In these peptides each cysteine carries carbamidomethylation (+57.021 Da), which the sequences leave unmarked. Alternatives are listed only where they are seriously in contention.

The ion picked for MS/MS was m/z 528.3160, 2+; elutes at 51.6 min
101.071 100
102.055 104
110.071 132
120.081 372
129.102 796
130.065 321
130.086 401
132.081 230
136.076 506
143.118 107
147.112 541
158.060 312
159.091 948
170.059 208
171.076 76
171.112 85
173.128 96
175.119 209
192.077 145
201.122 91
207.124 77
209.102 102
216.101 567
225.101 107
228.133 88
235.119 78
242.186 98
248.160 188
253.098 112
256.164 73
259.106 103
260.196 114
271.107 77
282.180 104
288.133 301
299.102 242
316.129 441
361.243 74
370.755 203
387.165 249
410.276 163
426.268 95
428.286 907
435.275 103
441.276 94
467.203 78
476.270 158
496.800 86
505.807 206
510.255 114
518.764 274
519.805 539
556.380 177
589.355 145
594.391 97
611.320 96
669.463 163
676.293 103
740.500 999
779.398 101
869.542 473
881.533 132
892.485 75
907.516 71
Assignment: WEALKPALK
Posterior probability: 0.99
Elemental formula: C51H82N12O12 | Calculated monoisotopic mass: 1054.6175 Da | Precursor error: -0.1 ppm | Bond coverage: 7 of 8 | Neutral mass: 1054.617 Da | Order taken from the database: P6-A7
Interpreted peaks: [(102.055, "imm. E"), (129.102, "y1-H2O+"), (130.086, "y1-NH3+"), (147.112, "y1+"), (159.091, "imm. W"), (242.186, "y2-H2O+"), (260.196, "y2+"), (282.180, "internal-PAL"), (288.133, "a2+"), (316.129, "b2+"), (370.755, "y7++"), (387.165, "b3+"), (410.276, "y4-H2O+"), (426.268, "y8-H2O++"), (428.286, "y4+"), (435.275, "y8++"), (519.805, "prec-NH3++"), (556.380, "y5+"), (611.320, "b5-NH3+"), (669.463, "y6+"), (740.500, "y7+"), (869.542, "y8+"), (892.485, "b8-NH3+")]

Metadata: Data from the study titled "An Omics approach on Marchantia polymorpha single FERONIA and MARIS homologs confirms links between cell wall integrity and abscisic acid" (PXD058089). The material is from Marchantia polymorpha. Recorded for this sample: run type: fraction series; material: thallus with rhizoids; pooled conditions: Tak-1, Tak-2, Mpfer-1, Mpmri-1; extract: strong cation exchange fractionation; fraction: SCX fraction 8. The proteins had been digested by trypsin. Acquired on Q Exactive Plus with HCD.